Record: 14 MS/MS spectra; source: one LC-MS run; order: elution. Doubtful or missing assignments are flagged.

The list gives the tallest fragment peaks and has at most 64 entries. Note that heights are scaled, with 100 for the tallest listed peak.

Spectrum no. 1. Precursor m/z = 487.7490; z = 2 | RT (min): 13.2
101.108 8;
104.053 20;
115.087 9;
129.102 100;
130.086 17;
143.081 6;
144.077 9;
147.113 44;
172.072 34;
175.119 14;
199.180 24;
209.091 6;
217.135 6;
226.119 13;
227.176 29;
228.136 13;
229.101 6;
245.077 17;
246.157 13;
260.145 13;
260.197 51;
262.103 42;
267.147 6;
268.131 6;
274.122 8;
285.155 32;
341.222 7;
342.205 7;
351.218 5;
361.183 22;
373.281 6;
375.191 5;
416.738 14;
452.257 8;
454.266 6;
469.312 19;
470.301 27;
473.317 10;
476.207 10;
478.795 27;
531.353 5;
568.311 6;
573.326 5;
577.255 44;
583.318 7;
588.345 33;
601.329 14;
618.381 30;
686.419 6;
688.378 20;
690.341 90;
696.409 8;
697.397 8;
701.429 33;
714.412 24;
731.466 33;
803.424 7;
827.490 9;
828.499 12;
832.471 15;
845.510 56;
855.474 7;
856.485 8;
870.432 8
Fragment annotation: a2 at 144.077 | b2 at 172.072 | y1 at 175.119 | b3-H2O at 267.147 | b3-NH3 at 268.131 | b3 at 285.155 | y3 at 361.183 | y4 at 476.207 | y5 at 577.255 | y6 at 690.341 | y7 at 803.424
Interpretation: NGIITDGER
Estimated probability: 0.99
PTMs: none; Error: +0.6 ppm; Measured neutral mass: 973.483 Da
Likely interfering peptide: KNLSGTILK/2 at m/z 487.31, with y1 at 147.113 | y2 at 260.197 | y3 at 373.281 | b6 at 601.329 | y6 at 618.381 | b7 at 714.412 | y7 at 731.466 | y8 at 845.510

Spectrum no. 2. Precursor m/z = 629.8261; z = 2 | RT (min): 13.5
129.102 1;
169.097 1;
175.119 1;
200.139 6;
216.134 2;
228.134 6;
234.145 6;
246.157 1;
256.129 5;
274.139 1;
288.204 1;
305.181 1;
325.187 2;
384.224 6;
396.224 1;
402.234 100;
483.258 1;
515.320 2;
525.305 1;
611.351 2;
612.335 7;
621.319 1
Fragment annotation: y1 at 175.119 | prec-NH3++ at 621.319
Interpretation: AAHRFLEQMR
Estimated probability: 0.60
Measured neutral mass: 1257.638 Da

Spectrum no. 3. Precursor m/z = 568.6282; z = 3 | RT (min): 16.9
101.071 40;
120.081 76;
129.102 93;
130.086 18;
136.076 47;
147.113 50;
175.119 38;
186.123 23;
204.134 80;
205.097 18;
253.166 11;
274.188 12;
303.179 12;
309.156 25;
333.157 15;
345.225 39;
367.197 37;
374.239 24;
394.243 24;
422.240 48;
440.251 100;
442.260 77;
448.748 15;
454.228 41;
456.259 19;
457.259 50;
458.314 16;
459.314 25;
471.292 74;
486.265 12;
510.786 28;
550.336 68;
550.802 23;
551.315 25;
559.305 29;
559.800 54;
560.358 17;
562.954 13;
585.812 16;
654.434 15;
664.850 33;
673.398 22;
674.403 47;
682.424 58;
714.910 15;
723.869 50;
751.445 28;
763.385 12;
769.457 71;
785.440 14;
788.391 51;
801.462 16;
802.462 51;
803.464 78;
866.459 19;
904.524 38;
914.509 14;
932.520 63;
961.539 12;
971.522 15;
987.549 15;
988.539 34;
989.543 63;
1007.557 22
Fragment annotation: imm F at 120.081 | y1 at 175.119 | y8++ at 442.260 | prec-NH3+++ at 562.954 | y11++ at 585.812 | y13++ at 723.869 | y14++ at 788.391
Interpretation: KEFETADVRGGLPER
Estimated probability: 0.90
PTMs: none; Error: -0.6 ppm; Measured neutral mass: 1702.863 Da
Likely interfering peptide: LRGEIISYGK/2 at m/z 568.32, with y1 at 147.113 | y2 at 204.134 | y3 at 367.197 | y4 at 454.228 | b4 at 456.259 | b6 at 682.424 | b7 at 769.457 | y8 at 866.459 | b8 at 932.520 | b9 at 989.543

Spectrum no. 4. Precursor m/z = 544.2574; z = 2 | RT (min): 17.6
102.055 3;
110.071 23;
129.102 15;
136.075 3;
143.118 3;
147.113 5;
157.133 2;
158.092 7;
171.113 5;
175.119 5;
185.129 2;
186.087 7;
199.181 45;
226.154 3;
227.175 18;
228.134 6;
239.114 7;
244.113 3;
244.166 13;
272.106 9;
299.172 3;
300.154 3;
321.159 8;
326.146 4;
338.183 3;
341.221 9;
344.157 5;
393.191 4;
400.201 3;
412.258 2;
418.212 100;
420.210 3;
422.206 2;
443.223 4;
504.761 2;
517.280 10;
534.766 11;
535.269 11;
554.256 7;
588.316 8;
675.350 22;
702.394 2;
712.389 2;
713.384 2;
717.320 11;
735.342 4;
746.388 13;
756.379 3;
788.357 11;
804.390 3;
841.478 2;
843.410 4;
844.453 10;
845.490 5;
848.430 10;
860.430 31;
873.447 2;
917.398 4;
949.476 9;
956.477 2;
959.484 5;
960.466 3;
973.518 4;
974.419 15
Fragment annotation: imm E at 102.055 | imm Y at 136.075 | a2 at 143.118 | y1-NH3 at 158.092 | b2 at 171.113 | y1 at 175.119 | b3 at 300.154 | y2-NH3 at 321.159 | y2 at 338.183 | y4 at 554.256 | y5 at 717.320 | y6 at 788.357 | y7 at 917.398 | y8 at 974.419
Interpretation: LGEAYSEYR
Estimated probability: 0.90
PTMs: none; Error: +1.9 ppm; Measured neutral mass: 1086.500 Da

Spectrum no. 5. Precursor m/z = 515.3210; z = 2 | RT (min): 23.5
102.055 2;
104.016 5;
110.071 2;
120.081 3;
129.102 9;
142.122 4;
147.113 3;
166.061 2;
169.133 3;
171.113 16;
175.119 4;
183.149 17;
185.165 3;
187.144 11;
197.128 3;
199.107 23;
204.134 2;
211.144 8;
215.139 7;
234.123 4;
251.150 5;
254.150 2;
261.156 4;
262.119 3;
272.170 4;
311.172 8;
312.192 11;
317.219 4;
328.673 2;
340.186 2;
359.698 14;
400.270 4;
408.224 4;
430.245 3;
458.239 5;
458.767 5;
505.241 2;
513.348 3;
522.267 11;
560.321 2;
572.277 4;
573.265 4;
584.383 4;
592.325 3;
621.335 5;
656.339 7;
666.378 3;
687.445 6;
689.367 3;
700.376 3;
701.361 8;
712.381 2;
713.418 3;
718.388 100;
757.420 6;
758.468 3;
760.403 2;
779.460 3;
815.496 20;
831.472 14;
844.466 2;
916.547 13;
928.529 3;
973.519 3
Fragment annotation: y1-H2O at 129.102 | y1 at 147.113 | a2 at 187.144 | b2-H2O at 197.128 | y2 at 204.134 | b2 at 215.139 | b3-H2O at 254.150 | y3 at 317.219 | y7 at 687.445 | b8 at 713.418 | y9 at 815.496 | y10 at 916.547
Interpretation: ITGAGTLVLGK
Estimated probability: 0.99
PTMs: none; Error: +4.3 ppm; Measured neutral mass: 1028.627 Da
Likely interfering peptide: TPIPVNFNK/2 at m/z 515.29, with b2 at 199.107 | y2 at 261.156 | b3 at 312.192 | y3 at 408.224 | y4 at 522.267 | y5 at 621.335 | y6 at 718.388 | y7 at 831.472 | y8 at 928.529

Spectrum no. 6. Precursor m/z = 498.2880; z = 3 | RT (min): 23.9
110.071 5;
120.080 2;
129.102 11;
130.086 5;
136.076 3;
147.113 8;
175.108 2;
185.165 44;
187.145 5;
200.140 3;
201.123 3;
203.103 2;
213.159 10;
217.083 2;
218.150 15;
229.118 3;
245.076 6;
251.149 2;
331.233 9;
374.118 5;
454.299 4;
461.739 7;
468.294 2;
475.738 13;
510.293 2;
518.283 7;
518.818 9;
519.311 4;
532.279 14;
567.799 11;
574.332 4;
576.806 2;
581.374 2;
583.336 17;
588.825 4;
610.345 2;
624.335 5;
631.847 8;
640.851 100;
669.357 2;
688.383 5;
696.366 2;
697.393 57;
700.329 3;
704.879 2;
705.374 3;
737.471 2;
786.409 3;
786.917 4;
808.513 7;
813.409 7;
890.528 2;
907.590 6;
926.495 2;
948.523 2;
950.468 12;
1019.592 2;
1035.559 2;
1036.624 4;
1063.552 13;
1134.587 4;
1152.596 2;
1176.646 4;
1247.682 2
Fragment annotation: imm H at 110.071 | y1-H2O at 129.102 | y1-NH3 at 130.086 | y1 at 147.113 | a2 at 185.165 | y2-H2O at 200.140 | y2-NH3 at 201.123 | b2 at 213.159 | int DE-CO at 217.083 | y2 at 218.150 | int LD at 229.118 | int DE at 245.076 | int LH at 251.149 | y3 at 331.233 | int DEE at 374.118 | y8++ at 454.299 | y4 at 468.294 | y9++ at 518.818 | y10-H2O++ at 574.332 | y5 at 581.374 | y10++ at 583.336 | y11-H2O++ at 631.847 | y11++ at 640.851 | y12-H2O++ at 688.383 | y12++ at 697.393 | y6 at 737.471 | y7 at 808.513 | y8 at 907.590 | y9-NH3 at 1019.592 | y9 at 1036.624
Interpretation: VLDEEVARLHLAK
Estimated probability: 0.99
PTMs: none; Error: +0.8 ppm; Measured neutral mass: 1491.842 Da

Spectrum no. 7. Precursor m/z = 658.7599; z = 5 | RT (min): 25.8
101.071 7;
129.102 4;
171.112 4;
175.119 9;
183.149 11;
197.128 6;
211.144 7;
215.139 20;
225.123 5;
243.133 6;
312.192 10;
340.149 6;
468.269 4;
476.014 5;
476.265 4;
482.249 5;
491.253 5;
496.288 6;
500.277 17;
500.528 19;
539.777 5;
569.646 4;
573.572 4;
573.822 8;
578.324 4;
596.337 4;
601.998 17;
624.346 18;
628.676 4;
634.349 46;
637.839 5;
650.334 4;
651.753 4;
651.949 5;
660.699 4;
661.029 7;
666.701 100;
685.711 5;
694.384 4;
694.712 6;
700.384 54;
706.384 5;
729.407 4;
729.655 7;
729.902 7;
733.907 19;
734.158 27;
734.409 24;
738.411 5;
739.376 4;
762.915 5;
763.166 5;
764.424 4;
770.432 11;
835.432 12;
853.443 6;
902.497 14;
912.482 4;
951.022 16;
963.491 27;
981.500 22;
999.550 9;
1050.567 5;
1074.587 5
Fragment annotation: imm Q at 101.071 | y1 at 175.119 | int PL-CO at 183.149 | int PL at 211.144 | a2 at 215.139 | b2-H2O at 225.123 | b2 at 243.133 | int PLT at 312.192 | b3-H2O at 340.149 | b8-H2O++ at 482.249 | b8++ at 491.253 | int PRLE at 496.288 | b9++ at 539.777 | y14+++ at 569.646 | y15+++ at 601.998 | int PRLEQ at 624.346 | y16+++ at 634.349 | b11-H2O++ at 637.839 | y17+++ at 666.701 | y18+++ at 700.384 | b6-H2O at 706.384 | b19+++ at 729.407 | y20+++ at 770.432 | b7-H2O at 835.432 | b7 at 853.443 | y15++ at 902.497 | y16++ at 951.022 | b8 at 981.500 | y17++ at 999.550
Interpretation: ELDPRLEQPLTPPPHIVRPLTEEETARR
Estimated probability: 0.90
PTMs: none; Error: +1.6 ppm; Measured neutral mass: 3288.763 Da

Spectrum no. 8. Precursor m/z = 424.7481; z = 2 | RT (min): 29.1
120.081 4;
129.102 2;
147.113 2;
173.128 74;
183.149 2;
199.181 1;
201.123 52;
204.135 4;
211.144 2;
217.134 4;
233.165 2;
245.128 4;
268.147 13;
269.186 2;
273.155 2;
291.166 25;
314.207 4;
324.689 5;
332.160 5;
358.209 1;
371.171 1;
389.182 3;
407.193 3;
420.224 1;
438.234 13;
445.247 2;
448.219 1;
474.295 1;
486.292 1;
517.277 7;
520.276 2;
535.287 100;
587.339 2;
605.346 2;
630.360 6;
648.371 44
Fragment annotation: imm F at 120.081 | y1-H2O at 129.102 | y1 at 147.113 | a2 at 173.128 | int LP-CO at 183.149 | b2 at 201.123 | y2 at 204.135 | int LP at 211.144 | int PF-CO at 217.134 | int PF at 245.128 | y5++ at 268.147 | y3-H2O at 273.155 | y3 at 291.166 | b3 at 314.207 | y6++ at 324.689 | int PFS at 332.160 | int LPF at 358.209 | int PFSG at 389.182 | y4-H2O at 420.224 | y4 at 438.234 | int LPFS at 445.247 | y5-H2O at 517.277 | y5 at 535.287 | y6-H2O at 630.360 | y6 at 648.371
Interpretation: SLLPFSGK
Estimated probability: 0.99
PTMs: none; Error: +1.5 ppm; Measured neutral mass: 847.482 Da

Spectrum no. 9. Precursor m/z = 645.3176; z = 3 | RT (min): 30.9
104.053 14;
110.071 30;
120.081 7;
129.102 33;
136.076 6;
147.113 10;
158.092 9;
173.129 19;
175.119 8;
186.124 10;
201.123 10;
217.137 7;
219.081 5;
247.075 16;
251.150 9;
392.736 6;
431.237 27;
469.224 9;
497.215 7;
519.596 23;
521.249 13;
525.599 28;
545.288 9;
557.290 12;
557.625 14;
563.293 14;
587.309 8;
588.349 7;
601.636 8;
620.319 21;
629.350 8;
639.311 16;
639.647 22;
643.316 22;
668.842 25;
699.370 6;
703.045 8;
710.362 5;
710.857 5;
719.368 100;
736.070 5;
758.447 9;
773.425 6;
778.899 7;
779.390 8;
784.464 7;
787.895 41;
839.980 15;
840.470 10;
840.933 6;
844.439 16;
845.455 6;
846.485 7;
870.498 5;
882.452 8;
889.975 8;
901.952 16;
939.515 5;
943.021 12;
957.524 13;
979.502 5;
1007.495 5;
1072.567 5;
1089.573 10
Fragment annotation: imm M at 104.053 | imm H at 110.071 | imm F at 120.081 | imm Y at 136.076 | y1-NH3 at 158.092 | y1 at 175.119 | a2 at 219.081 | b2 at 247.075 | int LH at 251.150 | y4 at 431.237 | a4 at 469.224 | b4 at 497.215 | y13+++ at 525.599 | y14+++ at 563.293 | y10++ at 587.309 | y15+++ at 601.636 | prec-H2O+++ at 639.311 | prec-NH3+++ at 639.647 | y6 at 643.316 | y11++ at 668.842 | y12-H2O++ at 710.362 | y12-NH3++ at 710.857 | y12++ at 719.368 | y13-NH3++ at 779.390 | y13++ at 787.895 | y14++ at 844.439 | y15++ at 901.952
Interpretation: MDLHTYLRNFPDAQGR
Estimated probability: 0.99
PTMs: none; Error: +2.3 ppm; Measured neutral mass: 1932.931 Da

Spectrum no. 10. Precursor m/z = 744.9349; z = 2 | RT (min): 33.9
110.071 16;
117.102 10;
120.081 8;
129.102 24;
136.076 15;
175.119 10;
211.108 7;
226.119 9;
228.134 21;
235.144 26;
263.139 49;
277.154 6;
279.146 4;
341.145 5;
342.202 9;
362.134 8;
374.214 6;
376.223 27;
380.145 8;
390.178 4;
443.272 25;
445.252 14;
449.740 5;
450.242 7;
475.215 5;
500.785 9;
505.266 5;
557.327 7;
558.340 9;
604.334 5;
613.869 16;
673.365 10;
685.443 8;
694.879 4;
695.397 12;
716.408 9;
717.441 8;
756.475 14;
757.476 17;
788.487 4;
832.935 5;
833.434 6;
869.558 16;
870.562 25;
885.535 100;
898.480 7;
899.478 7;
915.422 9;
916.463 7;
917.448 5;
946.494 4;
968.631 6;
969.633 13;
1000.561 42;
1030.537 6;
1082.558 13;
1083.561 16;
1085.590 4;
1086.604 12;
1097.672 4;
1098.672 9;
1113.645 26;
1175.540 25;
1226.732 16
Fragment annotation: imm Y at 136.076 | y1 at 175.119 | int PAG at 226.119 | a2 at 235.144 | b2 at 263.139 | int YL at 277.154 | int DPAG at 341.145 | int LLD at 342.202 | b3 at 376.223 | y8++ at 443.272 | y9++ at 500.785 | int YLLD at 505.266 | y10++ at 557.327 | b5 at 604.334 | y11++ at 613.869 | y12++ at 695.397 | y6 at 717.441 | y7 at 788.487 | y8 at 885.535 | y9 at 1000.561 | y10 at 1113.645 | y11 at 1226.732
Interpretation: VYLLDPAGKILMR
Estimated probability: 0.99
PTMs: none; Error: +1.2 ppm; Measured neutral mass: 1487.855 Da
Likely interfering peptide: VQVADLLRPNGNLHSFEPSPQDIAAAGR/4 at m/z 743.89, with b2 at 228.134 | y4 at 374.214 | y5 at 445.252 | y6 at 558.340 | y7 at 673.365 | y9 at 898.480 | y11 at 1082.558

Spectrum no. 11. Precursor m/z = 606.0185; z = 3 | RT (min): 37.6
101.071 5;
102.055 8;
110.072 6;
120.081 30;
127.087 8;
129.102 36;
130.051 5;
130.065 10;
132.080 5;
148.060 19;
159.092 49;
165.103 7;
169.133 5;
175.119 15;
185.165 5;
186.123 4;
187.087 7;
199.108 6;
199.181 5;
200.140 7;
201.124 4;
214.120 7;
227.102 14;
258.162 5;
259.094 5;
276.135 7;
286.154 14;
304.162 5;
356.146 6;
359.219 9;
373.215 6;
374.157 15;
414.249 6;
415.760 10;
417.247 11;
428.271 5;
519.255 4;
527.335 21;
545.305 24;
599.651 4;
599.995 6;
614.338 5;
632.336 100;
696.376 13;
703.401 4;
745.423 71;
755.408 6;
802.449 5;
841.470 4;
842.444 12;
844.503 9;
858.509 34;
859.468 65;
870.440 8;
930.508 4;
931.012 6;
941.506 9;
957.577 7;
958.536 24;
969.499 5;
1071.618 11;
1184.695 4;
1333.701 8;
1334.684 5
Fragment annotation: imm Q at 101.071 | imm E at 102.055 | imm F at 120.081 | y1 at 175.119 | int VN-CO at 186.123 | int LS at 201.124 | int VN at 214.120 | b2 at 276.135 | y2-H2O at 286.154 | y2 at 304.162 | b6++ at 373.215 | y3 at 417.247 | b4 at 519.255 | y4 at 545.305 | b5-H2O at 614.338 | b5 at 632.336 | b6 at 745.423 | b7-NH3 at 841.470 | y7-NH3 at 842.444 | b7 at 858.509 | y7 at 859.468 | y8-NH3 at 941.506 | b8 at 957.577 | y8 at 958.536 | b9 at 1071.618 | b10 at 1184.695
Interpretation: FQDKILIVNLSQLER
Estimated probability: 0.99
PTMs: none; Error: +4.5 ppm; Measured neutral mass: 1815.034 Da

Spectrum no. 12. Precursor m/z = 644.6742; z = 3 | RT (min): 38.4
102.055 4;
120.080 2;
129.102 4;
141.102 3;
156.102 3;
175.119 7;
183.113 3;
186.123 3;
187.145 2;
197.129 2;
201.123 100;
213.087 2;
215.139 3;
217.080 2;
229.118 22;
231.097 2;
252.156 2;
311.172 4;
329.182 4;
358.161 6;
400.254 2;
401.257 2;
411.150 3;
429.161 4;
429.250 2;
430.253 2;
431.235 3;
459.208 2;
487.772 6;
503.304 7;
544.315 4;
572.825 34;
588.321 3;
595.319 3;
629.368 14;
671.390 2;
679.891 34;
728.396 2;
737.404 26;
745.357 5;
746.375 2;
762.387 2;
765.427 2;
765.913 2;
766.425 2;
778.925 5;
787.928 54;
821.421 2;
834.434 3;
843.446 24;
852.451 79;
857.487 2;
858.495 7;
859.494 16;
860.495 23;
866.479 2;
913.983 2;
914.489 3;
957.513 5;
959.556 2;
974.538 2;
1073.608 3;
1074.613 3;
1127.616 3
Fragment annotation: imm E at 102.055 | y1 at 175.119 | int TL-CO at 187.145 | int TL-H2O at 197.129 | a2 at 201.123 | int ET-H2O at 213.087 | int TL at 215.139 | int TD at 217.080 | b2 at 229.118 | int ET at 231.097 | y4++ at 252.156 | b3 at 358.161 | y8++ at 431.235 | b4 at 459.208 | y9++ at 487.772 | y4 at 503.304 | y10++ at 544.315 | y11++ at 572.825 | y12++ at 629.368 | y13++ at 679.891 | y14-H2O++ at 728.396 | y14++ at 737.404 | y7-NH3 at 745.357 | y7 at 762.387 | y15-H2O++ at 778.925 | y15++ at 787.928 | y8-H2O at 843.446 | y16++ at 852.451 | y9-NH3 at 957.513 | y9 at 974.538 | y11-NH3 at 1127.616
Interpretation: DIETDTLGILVSGDRTAR
Estimated probability: 0.99
PTMs: none; Error: +2.5 ppm; Measured neutral mass: 1931.001 Da

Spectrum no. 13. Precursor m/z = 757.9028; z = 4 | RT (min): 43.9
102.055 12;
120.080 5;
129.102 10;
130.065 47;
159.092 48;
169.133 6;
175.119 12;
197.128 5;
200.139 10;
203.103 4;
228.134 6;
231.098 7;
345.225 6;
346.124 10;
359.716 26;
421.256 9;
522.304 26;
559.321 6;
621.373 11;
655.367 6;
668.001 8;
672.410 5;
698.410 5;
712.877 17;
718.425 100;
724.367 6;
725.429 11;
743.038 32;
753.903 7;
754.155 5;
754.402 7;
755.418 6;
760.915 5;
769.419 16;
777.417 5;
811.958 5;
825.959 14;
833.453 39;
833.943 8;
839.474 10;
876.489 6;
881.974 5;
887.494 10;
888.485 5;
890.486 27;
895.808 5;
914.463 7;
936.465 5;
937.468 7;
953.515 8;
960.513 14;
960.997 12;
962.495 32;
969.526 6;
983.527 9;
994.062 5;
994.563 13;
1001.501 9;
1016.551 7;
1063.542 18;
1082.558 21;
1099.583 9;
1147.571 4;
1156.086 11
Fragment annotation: imm E at 102.055 | imm F at 120.080 | imm W at 159.092 | int PV-CO at 169.133 | y1 at 175.119 | int PV at 197.128 | a2 at 200.139 | int TE-CO at 203.103 | b2 at 228.134 | int TE at 231.098 | y6++ at 359.716 | y3 at 421.256 | y4 at 522.304 | y5 at 621.373 | b11++ at 655.367 | b12++ at 712.877 | y6 at 718.425 | b6 at 725.429 | b13-NH3++ at 760.915 | b13++ at 769.419 | b14++ at 825.959 | y7 at 833.453 | b7 at 839.474 | b15-NH3++ at 881.974 | b15++ at 890.486 | b8 at 953.515 | y8 at 962.495 | b16++ at 983.527 | y9 at 1063.542 | b9 at 1082.558 | b19-NH3++ at 1147.571 | b19++ at 1156.086
Interpretation: NIVRELNNEKVDILEWTEDPVTFVR
Estimated probability: 0.99
PTMs: none; Error: +5.1 ppm; Measured neutral mass: 3027.582 Da
Likely interfering peptide: SEEVREALTEQLNTIVDAVR/3 at m/z 758.07, with y3 at 345.225 | b3 at 346.124 | y5 at 559.321 | y8 at 887.494 | b8 at 914.463

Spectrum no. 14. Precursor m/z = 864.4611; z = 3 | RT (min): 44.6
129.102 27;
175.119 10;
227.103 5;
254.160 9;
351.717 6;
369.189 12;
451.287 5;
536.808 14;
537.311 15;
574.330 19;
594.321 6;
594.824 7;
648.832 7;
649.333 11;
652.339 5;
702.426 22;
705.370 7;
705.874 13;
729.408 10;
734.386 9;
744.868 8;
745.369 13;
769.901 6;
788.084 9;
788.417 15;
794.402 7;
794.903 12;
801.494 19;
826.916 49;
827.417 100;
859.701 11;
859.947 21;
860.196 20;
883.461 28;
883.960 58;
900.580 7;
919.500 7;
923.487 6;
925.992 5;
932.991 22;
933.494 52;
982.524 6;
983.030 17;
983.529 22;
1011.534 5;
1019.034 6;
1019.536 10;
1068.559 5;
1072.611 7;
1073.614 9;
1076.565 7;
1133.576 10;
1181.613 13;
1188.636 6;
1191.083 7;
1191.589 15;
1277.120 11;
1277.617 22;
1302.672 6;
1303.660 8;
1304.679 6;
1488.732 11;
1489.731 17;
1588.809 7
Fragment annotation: y1 at 175.119 | y6 at 729.408 | y8 at 923.487 | y16++ at 925.992 | y17++ at 1019.034 | y17++ 13C at 1019.536 | y18++ at 1068.559 | y20++ at 1181.613
Interpretation: KTPEVWDILEEVTKGHPVMLNR
Estimated probability: 0.90
PTMs: none; Error: +1.4 ppm; Measured neutral mass: 2590.361 Da

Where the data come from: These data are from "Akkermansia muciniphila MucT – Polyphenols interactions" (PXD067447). Taxonomy: Akkermansia muciniphila ATCC BAA-835. Proteolysis: trypsin. Setup: Orbitrap Exploris 480, HCD.